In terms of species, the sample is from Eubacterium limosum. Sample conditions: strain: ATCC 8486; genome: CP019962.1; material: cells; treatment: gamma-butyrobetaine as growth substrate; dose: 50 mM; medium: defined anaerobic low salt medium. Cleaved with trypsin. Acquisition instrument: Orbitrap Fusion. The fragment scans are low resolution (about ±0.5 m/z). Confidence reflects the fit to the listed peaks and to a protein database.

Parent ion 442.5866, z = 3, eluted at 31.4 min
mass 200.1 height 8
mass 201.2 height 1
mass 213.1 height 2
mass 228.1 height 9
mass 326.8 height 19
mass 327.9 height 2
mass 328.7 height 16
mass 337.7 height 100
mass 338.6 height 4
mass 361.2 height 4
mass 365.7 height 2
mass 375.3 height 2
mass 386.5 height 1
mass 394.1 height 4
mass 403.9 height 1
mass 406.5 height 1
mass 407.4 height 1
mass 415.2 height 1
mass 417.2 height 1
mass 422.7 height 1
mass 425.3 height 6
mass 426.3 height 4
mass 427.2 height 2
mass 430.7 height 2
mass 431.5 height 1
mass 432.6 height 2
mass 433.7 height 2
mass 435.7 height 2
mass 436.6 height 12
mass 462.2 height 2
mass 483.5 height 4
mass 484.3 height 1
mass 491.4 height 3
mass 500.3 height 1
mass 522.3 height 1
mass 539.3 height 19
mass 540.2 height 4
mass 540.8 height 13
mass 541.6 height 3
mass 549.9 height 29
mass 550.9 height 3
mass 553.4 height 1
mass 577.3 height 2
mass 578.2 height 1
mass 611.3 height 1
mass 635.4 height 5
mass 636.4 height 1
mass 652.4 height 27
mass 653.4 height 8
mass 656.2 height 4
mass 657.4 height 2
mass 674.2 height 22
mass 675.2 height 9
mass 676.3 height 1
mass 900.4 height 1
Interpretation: NIVVLLPDTGER
Estimated confidence: confident
Could also be: nothing close
PTMs: none; Molecular formula: C58H100N16O19; Calculated monoisotopic mass: 1324.7351 Da; Cleavages seen: 6 of 11; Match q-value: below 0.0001; Precursor neutral mass: 1324.738 Da
Ions assigned: 361.2 y3, 462.2 y4, 577.3 y5, 674.2 y6, 337.7 y6++, 394.1 y7++, 549.9 y10++, 228.1 b2, 539.3 b5, 652.4 b6, 326.8 b6++, 483.5 b9++, 328.7 y6-H2O++, 491.4 y9-H2O++, 540.8 y10-H2O++, 635.4 b6-NH3, 200.1 a2, 436.6 precursor-H2O+++, 540.2 b5 iso1, 636.4 b6-NH3 iso1, 653.4 b6 iso1, 675.2 y6 iso1